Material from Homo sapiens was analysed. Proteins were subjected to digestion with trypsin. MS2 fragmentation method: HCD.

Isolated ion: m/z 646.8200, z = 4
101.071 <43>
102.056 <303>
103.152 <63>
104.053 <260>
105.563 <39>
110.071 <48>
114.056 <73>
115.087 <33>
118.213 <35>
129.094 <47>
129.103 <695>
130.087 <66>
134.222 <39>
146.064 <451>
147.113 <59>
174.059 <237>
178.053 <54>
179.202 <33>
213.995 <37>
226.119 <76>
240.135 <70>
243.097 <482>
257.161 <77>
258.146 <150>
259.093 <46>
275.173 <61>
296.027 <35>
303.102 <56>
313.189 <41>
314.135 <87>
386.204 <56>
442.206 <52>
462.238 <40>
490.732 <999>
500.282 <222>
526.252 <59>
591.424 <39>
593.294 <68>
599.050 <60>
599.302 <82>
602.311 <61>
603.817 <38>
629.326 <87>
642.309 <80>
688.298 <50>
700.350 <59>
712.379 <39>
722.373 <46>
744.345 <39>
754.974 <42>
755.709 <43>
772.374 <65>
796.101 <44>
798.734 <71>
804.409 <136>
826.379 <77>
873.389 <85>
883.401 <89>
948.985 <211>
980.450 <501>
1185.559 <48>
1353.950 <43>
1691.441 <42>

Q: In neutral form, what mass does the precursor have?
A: 2583.251 Da, calculated as (m/z − 1.00728) × 4.

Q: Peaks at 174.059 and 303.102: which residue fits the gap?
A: Subtraction gives 129.043, which matches the residue mass of glutamate (E) (129.043).

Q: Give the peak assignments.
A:
y1	147.113
y2	275.173
y4	500.282
y5	629.326
y6	744.345
y7	873.389
y10	1185.559
y10++	593.294
y13++	772.374
y16++	948.985
y20+++	804.409
b1	174.059
b2	303.102
b5	688.298
b11++	700.350
y1-H2O	129.103
y1-NH3	130.087
y2-H2O	257.161
y2-NH3	258.146
y3-NH3	386.204
a1	146.064
precursor-H2O++++	642.309
PSK internal	313.189
EPS internal	314.135
Q immonium	101.071
E immonium	102.056
M immonium	104.053

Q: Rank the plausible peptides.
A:
1) [Acetyl]-MEEKQPQKTKEPSKEDEPQQK, 0.99

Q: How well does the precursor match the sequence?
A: The error is +0.9 ppm, given a calculated m/z of 646.8194.

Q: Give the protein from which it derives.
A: IQ domain-containing protein F1 (IQCF1, Q8N6M8), residues 1 to 21.

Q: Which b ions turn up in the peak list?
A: b1, b2, b5 and b11.